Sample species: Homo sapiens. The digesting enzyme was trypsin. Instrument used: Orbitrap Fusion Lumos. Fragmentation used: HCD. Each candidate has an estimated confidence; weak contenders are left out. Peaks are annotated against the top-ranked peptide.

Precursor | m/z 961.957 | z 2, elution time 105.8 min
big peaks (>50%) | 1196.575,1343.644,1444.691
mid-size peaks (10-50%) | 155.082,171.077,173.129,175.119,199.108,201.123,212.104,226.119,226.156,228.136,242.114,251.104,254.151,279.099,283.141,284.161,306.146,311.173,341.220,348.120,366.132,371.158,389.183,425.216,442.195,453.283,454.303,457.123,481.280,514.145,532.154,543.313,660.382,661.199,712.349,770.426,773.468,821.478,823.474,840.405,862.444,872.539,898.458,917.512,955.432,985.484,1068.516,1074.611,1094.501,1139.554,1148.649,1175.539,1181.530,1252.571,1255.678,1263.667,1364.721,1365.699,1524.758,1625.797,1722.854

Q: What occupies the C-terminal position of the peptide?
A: Arginine, i.e. R.

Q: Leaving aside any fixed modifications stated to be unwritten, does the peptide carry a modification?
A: Yes, it carries deamidation on N10.

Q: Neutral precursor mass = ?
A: 1921.899 Da, from (m/z − 1.00728) × 2.

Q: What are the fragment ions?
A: internal-SL-CO at 173.129; y1 at 175.119; internal-SL at 201.123; a2 at 251.104; b2 at 279.099; internal-TFG at 306.146; b3-H2O at 348.120; b3 at 366.132; y3 at 425.216; y5 at 712.349; y6 at 840.405; y7 at 955.432; y8 at 1068.516; y9 at 1139.554; y10 at 1196.575; y11 at 1343.644; y12 at 1444.691

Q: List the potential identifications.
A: {"DYSLTFGAIN[Deamidated]QTWSYR": "98%"}

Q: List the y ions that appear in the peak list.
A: y1, y3, y5, y6, y7, y8, y9, y10, y11 and y12.

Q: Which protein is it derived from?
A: Nidogen-2 (NID2, Q14112), residues 684 to 699.

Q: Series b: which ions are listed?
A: b2 and b3.

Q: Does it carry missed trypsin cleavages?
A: Missed sites: 0.